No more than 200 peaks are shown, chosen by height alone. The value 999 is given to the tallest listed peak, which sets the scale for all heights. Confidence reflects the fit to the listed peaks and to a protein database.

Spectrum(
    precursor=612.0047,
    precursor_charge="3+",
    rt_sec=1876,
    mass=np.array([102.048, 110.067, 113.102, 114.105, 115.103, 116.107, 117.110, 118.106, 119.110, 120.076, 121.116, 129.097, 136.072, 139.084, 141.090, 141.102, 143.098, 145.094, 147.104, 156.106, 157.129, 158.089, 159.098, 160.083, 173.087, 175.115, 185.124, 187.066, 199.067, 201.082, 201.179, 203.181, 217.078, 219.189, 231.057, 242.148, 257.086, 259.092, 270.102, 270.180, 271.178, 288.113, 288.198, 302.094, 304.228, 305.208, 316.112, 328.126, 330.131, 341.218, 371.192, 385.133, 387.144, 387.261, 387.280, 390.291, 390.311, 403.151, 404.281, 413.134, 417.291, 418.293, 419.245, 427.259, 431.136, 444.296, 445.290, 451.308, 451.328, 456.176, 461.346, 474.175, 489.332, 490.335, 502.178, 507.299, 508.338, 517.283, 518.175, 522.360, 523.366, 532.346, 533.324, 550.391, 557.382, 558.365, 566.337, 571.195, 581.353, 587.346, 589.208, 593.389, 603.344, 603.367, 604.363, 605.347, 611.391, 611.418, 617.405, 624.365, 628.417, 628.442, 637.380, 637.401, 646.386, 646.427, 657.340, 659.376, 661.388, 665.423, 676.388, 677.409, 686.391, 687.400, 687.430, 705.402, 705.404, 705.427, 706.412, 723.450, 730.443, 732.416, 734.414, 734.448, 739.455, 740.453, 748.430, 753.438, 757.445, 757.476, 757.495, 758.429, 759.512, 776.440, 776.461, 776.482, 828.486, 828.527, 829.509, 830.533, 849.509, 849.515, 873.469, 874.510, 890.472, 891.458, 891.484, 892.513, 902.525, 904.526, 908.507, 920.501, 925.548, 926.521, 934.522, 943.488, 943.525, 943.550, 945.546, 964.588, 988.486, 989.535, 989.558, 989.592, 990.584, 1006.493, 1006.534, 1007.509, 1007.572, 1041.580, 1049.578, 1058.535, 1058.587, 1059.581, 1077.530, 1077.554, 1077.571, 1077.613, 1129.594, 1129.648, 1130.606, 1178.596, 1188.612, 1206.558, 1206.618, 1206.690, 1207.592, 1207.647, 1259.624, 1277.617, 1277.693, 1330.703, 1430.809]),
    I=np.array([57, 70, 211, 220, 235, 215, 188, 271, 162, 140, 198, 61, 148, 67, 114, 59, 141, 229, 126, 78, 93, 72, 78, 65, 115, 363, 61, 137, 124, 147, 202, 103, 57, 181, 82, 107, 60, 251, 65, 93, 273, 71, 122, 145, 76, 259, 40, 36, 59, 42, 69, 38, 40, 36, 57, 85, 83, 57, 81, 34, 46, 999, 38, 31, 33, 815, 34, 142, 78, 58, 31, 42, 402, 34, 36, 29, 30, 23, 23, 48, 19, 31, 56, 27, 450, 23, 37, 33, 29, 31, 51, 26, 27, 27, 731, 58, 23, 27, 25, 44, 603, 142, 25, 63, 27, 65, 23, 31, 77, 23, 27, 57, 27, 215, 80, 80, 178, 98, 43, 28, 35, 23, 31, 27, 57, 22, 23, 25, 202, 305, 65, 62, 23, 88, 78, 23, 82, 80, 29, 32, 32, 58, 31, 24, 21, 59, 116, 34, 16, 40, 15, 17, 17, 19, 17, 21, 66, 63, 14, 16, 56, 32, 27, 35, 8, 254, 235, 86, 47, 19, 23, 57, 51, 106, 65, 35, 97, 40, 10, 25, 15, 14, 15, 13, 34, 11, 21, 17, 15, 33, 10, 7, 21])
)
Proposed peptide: [iTRAQ8plex]-IADTADDAEALGVIR (prob. 99%)
Molecular formula: C71[13C]7H132N21[15N]O28; Precursor error: +7.4 ppm; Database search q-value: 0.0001; Protein: hydroxyacylglutathione hydrolase (Ahy_A08g039037, A0A445BVB3); Protein's organism: Arachis hypogaea; Neutral mass: 1832.992 Da; Order not shown by the fragments: G12-V13
Interpreted peaks: 113.10 reporter ion; 114.11 reporter ion; 115.10 reporter ion; 116.11 reporter ion; 117.11 reporter ion; 118.11 reporter ion; 119.11 reporter ion; 121.12 reporter ion; 158.09 y1-NH3; 175.12 y1; 242.15 int(ALG); 270.18 int(LGV); 271.18 y2-NH3; 288.20 y2; 316.11 int(DAE); 341.22 int(ALGV); 371.19 int(EALG); 418.29 b1; 427.26 y4-NH3; 431.14 int(DDAE); 444.30 y4; 489.33 b2; 490.34 b2 13C; 557.38 y5; 604.36 b3; 628.42 y6; 677.41 a4; 687.40 b4-H2O; 705.40 b4; 706.41 b4 13C; 739.46 y7-H2O; 740.45 y7-H2O 13C; 757.45 y7; 758.43 b5-H2O; 776.44 b5; 828.49 y8; 873.47 b6-H2O; 891.48 b6; 943.53 y9; 988.49 b7-H2O; 1006.49 b7; 1058.54 y10; 1077.53 b8; 1129.59 y11; 1206.56 b9; 1277.62 b10

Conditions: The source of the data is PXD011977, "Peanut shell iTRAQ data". Origin (species): Arachis hypogaea. Sample details: run type: fraction series; material: shell; extract: high-pH reversed-phase peptide fraction; itraq channels: mixed treatment conditions. The enzyme used for digestion was trypsin. Acquired on TripleTOF 5600.